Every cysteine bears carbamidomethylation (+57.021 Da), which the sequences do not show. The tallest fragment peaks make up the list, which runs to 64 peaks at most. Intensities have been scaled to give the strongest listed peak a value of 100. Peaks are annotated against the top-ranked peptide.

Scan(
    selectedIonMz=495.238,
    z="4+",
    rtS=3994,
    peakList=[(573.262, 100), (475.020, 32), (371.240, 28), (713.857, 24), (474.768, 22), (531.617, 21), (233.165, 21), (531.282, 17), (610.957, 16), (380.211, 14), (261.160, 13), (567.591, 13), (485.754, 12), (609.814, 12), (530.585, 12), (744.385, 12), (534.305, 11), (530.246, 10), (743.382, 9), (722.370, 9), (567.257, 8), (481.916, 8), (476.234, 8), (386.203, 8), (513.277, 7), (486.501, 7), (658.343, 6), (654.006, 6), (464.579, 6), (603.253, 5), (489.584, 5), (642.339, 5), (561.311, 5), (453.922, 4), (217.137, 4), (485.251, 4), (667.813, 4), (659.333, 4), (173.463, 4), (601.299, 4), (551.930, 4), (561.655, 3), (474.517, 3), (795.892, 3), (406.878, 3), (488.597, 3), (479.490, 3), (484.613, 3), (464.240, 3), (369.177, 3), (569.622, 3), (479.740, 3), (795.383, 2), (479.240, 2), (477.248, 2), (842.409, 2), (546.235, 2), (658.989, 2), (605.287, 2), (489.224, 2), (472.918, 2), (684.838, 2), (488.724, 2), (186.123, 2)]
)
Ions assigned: y15(3+) 573.262 | a2 233.165 | y16(3+) 610.957 | b2 261.160 | y14(3+) 13C 530.585 | y14(3+) 530.246 | y5 513.277 | y11(2+) 603.253 | b5-H2O 642.339 | b11(2+) 667.813 | precursor-CH4SO(4+) 13C 479.490 | precursor-CH4SO(4+) 13C2 479.740 | precursor-CH4SO(4+) 479.240 | y10(2+) 546.235 | y9(2+) 13C 489.224 | y9(2+) 488.724
Top candidate: FLENRINDAM(+15.99)NMGHTAK
Probability correct: 75%
Also possible: FLENRINDAMNM(+15.99)GHTAK - 25%
Same sequence; the site is what is uncertain.
Source protein: Ubiquinone biosynthesis protein COQ9, mitochondrial (Coq9, Q8K1Z0)
Position in protein: 267-283
Taxon: Mus musculus
Measured neutral mass: 1976.923 Da

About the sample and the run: The sample material stems from Mus musculus. Conditions of this sample: run type: fraction series; strain: C57BL/6; material: hippocampus; extract: synaptosome fraction; treatment: DSSO cross-linking; fraction: SCX fraction 19. The protease used was trypsin. Peptides were fragmented with CID and the spectra were recorded on LTQ Orbitrap Elite.